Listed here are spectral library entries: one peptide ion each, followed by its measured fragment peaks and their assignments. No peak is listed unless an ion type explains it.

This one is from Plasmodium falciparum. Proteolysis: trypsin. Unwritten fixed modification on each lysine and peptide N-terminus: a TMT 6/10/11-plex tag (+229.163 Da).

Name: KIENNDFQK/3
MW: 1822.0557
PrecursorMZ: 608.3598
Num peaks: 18
120.081 9 imm(F)
230.170 100 intact tag
294.217 13 b1 2+
350.759 8 b2 2+
376.275 48 y1
415.281 24 b3 2+
472.302 12 b4 2+
504.334 17 y2
529.323 10 b5 2+
578.321 8 b6-NH3 2+
586.836 69 b6 2+
602.354 15 parent-H2O 3+
602.683 46 parent-NH3 3+
651.402 32 y3
660.371 9 b7 2+
724.400 12 b8 2+
766.428 8 y4
1172.663 9 b6
ID confidence: 0.99

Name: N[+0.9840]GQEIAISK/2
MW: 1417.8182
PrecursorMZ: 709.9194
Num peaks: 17
230.170 100 intact tag
345.197 96 b1
376.275 33 y1
402.217 6 b2
463.308 30 y2
530.277 6 b3
576.389 14 y3
647.428 17 y4
659.316 19 b4
700.910 11 parent-H2O 2+
701.403 8 parent-NH3 2+
760.511 9 y5
772.402 13 b5
843.441 19 b6
956.525 10 b7
1043.556 7 b8
1074.633 51 y8
ID confidence: 0.99

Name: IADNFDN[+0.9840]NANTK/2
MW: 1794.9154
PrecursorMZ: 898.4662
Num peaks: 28
120.081 3 imm(F)
230.170 100 intact tag
315.259 19 a1
343.253 29 b1
376.275 23 y1
414.291 11 b2
477.323 14 y2
529.317 45 b3
591.365 11 y3
643.359 8 b4
662.403 14 y4
762.434 3 a5
776.444 14 y5
790.428 4 b5
889.457 8 parent-H2O 2+
889.949 18 parent-NH3 2+
891.471 14 y6
905.456 17 b6
1006.496 8 y7
1020.481 12 b7
1134.525 10 b8
1153.571 4 y8
1205.563 6 b9
1250.579 3 y9-NH3
1267.606 17 y9
1319.605 6 b10
1382.637 3 y10
1453.673 12 y11
ID confidence: 0.99

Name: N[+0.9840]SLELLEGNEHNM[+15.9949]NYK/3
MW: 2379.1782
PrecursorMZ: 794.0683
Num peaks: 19
102.055 17 imm(E)
110.071 87 imm(H)
136.075 14 imm(Y)
230.170 100 intact tag
345.197 68 b1
376.275 60 y1
526.260 10 y6 2+
539.338 15 y2
653.381 24 y3
674.355 23 b4
736.419 24 y4-CH4SO
772.734 33 parent-CH4SO 3+
787.439 39 b5
850.460 40 y5-CH4SO
900.521 19 b6
987.517 11 y6-CH4SO
1029.573 17 b7
1200.622 11 b9
1329.675 21 b10
ID confidence: 0.99

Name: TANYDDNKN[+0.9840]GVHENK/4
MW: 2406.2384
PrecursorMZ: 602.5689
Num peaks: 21
110.071 100 imm(H)
136.076 19 imm(Y)
230.170 53 intact tag
267.108 5 internal HE
331.217 6 b1
376.276 14 y1
378.713 29 y4 2+
402.255 5 b2
456.759 9 y6 2+
490.319 24 y2
516.298 11 b3
538.625 5 y10 3+
598.315 5 parent-NH3 4+
619.360 33 y3
690.861 11 b8 2+
748.374 24 b9 2+
756.422 7 y4
776.885 25 b10 2+
794.389 8 b5
826.420 16 b11 2+
909.414 10 b6
ID confidence: 0.98